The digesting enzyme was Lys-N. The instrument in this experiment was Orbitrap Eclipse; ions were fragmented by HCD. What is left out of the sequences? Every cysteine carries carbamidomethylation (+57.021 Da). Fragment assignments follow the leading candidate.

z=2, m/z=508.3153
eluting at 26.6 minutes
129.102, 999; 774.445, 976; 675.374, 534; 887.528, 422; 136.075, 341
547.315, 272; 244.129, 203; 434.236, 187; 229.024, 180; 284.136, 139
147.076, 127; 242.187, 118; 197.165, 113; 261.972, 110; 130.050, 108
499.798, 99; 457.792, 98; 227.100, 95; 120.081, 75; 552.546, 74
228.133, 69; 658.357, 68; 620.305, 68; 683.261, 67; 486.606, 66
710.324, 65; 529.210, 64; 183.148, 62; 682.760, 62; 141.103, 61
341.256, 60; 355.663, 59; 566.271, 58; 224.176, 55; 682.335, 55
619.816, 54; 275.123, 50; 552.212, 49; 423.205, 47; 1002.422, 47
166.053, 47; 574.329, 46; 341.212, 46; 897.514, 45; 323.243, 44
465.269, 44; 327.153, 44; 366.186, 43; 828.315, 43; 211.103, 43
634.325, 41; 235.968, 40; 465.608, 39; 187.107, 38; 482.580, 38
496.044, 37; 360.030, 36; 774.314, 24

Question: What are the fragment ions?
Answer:
b2-H2O	224.176
b2	242.187
b3-H2O	323.243
b3	341.256
y4	434.236
precursor-NH3++	499.798
y5	547.315
y6-NH3	658.357
y6	675.374
y7	774.445
y8	887.528

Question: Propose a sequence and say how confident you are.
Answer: KLVQIASRT, very high

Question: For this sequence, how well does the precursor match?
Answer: A theoretical m/z of 508.3166 puts the error at -2.5 ppm.

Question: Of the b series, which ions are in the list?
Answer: b2 and b3.